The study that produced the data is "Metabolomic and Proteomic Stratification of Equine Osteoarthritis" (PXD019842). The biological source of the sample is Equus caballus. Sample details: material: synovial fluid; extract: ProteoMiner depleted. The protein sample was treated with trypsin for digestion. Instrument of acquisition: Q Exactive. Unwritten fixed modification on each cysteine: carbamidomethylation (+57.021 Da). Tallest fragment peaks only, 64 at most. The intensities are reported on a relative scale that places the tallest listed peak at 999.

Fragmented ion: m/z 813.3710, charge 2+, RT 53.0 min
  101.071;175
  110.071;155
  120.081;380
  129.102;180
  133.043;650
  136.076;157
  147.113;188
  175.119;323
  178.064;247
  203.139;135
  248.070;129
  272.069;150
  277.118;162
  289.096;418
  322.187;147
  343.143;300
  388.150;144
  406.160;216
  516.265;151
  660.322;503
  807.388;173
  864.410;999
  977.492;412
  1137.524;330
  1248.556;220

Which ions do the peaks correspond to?
m/z 175.119: y1
m/z 322.187: y2
m/z 516.265: y4
m/z 660.322: y6
m/z 807.388: y7
m/z 864.410: y8
m/z 977.492: y9
m/z 1137.524: y10
m/z 1248.556: y11-NH3
m/z 343.143: b3-H2O
m/z 248.070: internal SC
m/z 289.096: internal CQ
m/z 101.071: imm. Q
m/z 110.071: imm. H
m/z 120.081: imm. F
m/z 133.043: imm. C(cam)

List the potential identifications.
LSCQCLGFGSGHFR - 0.99

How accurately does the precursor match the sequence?
With a calculated m/z of 813.3692, the error comes to +2.2 ppm.